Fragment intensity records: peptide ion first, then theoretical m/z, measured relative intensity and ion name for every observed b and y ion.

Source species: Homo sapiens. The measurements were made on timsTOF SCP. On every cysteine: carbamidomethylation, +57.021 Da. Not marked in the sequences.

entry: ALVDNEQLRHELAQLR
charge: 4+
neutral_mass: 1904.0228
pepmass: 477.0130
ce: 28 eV
mzs: [487.299, 568.338, 600.383, 632.368, 696.889, 729.425, 745.392, 753.910, 811.424, 866.484]
intensities: [59.57, 75.00, 81.64, 61.77, 86.04, 55.86, 58.84, 62.50, 100.00, 22.06]
ann: ["y4", "y9++", "y5", "y10++", "y11++", "y6", "b13++", "y12++", "y13++", "y7"]

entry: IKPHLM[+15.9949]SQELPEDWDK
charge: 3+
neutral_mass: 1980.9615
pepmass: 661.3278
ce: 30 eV
mzs: [262.140, 368.712, 395.174, 412.228, 448.219, 451.716, 476.258, 476.298, 540.779, 563.246, 589.382, 597.321, 645.847, 692.289, 710.369, 736.417, 767.882, 789.341, 823.449, 870.898, 902.425, 951.508, 1031.468, 1080.551, 1193.635, 1246.559]
intensities: [21.23, 34.64, 41.33, 46.66, 19.56, 29.32, 43.02, 32.40, 58.94, 13.40, 23.18, 25.98, 25.98, 23.46, 39.11, 14.25, 20.95, 100.00, 17.32, 65.62, 23.18, 17.60, 26.54, 15.64, 13.68, 10.06]
ann: ["y2", "b6++", "y6++", "b7++", "y3", "y7++", "b8++", "b4", "b9++", "y4", "b5", "b10++", "b11++", "y5", "b12++", "b6", "b13++", "y6", "b7", "y14++", "y7", "b8", "y8", "b9", "b10", "y10"]

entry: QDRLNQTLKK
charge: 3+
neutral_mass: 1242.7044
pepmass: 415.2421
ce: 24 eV
mzs: [275.208, 388.292, 400.194, 489.340, 500.817, 513.278, 617.398, 627.321, 731.441, 755.379]
intensities: [82.42, 54.64, 74.07, 100.00, 80.57, 75.93, 74.07, 57.42, 62.94, 95.36]
ann: ["y2", "y3", "b3", "y4", "y8++", "b4", "y5", "b5", "y6", "b6"]